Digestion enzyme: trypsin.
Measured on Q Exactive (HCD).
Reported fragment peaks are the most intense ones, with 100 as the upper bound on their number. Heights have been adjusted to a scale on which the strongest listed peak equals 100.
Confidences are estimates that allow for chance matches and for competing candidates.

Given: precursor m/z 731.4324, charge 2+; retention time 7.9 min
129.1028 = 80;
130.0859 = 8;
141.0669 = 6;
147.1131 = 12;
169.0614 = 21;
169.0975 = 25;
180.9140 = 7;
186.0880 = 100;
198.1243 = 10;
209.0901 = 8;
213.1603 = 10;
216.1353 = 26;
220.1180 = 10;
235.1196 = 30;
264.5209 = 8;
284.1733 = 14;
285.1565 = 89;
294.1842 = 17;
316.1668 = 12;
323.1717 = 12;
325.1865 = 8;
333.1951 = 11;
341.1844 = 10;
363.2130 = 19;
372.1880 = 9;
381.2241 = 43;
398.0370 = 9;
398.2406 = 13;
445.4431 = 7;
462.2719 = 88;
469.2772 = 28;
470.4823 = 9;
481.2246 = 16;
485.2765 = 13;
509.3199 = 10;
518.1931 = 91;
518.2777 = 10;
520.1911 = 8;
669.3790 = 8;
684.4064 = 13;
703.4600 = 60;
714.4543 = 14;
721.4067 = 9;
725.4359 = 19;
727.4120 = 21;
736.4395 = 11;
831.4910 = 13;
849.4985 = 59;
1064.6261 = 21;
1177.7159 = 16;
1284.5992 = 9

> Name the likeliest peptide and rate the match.
1. GQVLSKPGSVKPHK: confident

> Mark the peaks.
[(129.1028, "y1-H2O"), (130.0859, "y1-NH3"), (147.1131, "y1"), (169.0614, "b2-NH3"), (186.0880, "b2"), (284.1733, "y2"), (285.1565, "b3"), (341.1844, "PGSV internal"), (363.2130, "y3-H2O"), (381.2241, "y3"), (398.2406, "b4"), (469.2772, "PGSVK internal"), (485.2765, "b5"), (509.3199, "y4"), (831.4910, "y8-H2O"), (849.4985, "y8"), (1064.6261, "y10"), (1177.7159, "y11")]

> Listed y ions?
y1, y2, y3, y4, y8, y10 and y11.

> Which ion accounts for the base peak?
You are looking at b2 at m/z 186.0880, which corresponds to the first 2 residues (GQ), charge 1+.